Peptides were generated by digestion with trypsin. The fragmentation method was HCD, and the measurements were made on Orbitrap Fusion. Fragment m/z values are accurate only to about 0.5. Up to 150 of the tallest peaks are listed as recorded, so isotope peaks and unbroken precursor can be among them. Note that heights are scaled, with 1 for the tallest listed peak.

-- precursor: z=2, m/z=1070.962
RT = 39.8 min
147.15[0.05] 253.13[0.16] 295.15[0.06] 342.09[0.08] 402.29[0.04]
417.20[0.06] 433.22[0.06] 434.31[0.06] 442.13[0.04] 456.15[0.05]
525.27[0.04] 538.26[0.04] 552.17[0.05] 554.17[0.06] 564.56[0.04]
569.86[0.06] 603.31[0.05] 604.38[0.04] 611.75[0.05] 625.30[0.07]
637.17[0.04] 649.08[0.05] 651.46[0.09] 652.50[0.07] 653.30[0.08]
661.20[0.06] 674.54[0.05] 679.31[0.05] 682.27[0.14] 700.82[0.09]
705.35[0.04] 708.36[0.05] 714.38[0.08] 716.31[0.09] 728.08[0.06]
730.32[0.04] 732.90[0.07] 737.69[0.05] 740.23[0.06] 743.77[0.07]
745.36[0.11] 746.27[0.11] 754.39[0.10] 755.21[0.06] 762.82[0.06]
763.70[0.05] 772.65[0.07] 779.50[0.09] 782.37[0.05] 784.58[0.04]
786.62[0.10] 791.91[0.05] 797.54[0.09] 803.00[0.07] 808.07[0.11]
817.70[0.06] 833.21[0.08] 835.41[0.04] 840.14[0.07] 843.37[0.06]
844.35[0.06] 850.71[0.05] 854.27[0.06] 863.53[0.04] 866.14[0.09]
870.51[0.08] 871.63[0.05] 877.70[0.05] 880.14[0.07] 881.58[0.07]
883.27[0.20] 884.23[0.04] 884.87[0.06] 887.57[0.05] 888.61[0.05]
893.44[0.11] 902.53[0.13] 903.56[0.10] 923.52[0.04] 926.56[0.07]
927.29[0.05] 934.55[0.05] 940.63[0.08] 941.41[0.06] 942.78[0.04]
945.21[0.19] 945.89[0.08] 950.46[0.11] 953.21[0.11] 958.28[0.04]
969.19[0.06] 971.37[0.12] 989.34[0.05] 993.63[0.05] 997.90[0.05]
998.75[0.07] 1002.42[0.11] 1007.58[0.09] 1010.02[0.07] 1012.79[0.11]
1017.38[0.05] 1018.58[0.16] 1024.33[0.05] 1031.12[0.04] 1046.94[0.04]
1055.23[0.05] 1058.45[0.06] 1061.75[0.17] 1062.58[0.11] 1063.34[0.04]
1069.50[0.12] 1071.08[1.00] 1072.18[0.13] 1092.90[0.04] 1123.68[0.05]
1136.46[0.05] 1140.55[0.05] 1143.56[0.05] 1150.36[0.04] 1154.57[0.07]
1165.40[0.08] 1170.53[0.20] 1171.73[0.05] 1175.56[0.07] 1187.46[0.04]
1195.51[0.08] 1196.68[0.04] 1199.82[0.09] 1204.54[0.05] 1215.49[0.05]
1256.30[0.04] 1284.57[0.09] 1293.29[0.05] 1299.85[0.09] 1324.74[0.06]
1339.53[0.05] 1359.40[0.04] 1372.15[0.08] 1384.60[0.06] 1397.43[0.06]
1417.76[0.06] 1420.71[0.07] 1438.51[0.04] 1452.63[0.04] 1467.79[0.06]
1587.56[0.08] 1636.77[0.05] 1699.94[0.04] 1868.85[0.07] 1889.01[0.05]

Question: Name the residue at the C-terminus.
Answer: Lysine (K)

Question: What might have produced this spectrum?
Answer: HDSGLDSMKDEEYEQMVK
Confidence in the match: 0.99

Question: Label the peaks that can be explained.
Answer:
147.15: y1
253.13: b2
625.30: b6
797.54: y6
843.37: b8
926.56: y7
945.21: y16^2+
971.37: b9
1002.42: y17^2+
1061.75: precursor-H2O^2+
1170.53: y9
1171.73: y9 isotope
1215.49: b11
1636.77: b14
1889.01: y16

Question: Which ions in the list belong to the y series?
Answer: y1, y6, y7, y9, y16 and y17.